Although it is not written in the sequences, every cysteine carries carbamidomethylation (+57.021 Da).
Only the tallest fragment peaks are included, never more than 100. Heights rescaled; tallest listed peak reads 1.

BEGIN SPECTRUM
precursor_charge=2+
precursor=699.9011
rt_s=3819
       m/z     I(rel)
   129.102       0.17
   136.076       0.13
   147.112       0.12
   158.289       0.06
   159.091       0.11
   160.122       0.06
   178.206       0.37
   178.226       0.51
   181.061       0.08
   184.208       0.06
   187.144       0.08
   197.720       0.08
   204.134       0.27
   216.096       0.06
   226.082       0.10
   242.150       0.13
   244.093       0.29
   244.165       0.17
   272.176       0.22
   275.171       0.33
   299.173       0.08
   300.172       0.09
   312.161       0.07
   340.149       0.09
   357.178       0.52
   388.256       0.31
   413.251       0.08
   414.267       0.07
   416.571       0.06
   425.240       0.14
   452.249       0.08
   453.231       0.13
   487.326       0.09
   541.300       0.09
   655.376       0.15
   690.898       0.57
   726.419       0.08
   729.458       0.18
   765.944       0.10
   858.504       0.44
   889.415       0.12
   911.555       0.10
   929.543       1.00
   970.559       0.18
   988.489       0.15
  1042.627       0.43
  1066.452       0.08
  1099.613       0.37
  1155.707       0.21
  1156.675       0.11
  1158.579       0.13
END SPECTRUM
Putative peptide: QDLLAEK(gg)VLAGK
Reliability: 0.99
Alternatives: none
PTMs: a diglycine remnant of ubiquitin on K7
Theoretical neutral mass: 1397.7878 Da
Precursor error: -0.1 ppm
Cleavages seen: 10 of 11
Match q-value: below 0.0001
Source protein: Guanine nucleotide-binding protein G(s) subunit alpha isoforms short (GNAS, P63092)
Location: 294-305
Protein's organism: Homo sapiens
Fragment matches:
129.102 → y(1)-H2O
147.112 → y(1)
204.134 → y(2)
216.096 → a(2)
226.082 → b(2)-H2O
242.150 → int. LAG
244.093 → b(2)
275.171 → y(3)
340.149 → b(3)-NH3
357.178 → b(3)
388.256 → y(4)
452.249 → b(4)-H2O
453.231 → b(4)-NH3
487.326 → y(5)
541.300 → b(5)
690.898 → prec-H2O 2+
729.458 → y(6)
858.504 → y(7)
929.543 → y(8)
1042.627 → y(9)
1155.707 → y(10)

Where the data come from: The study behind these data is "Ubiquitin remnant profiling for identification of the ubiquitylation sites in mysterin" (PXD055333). The sample was prepared from Homo sapiens. The protein sample was treated with trypsin for digestion. Fragmentation: HCD; instrument: Orbitrap Fusion Lumos.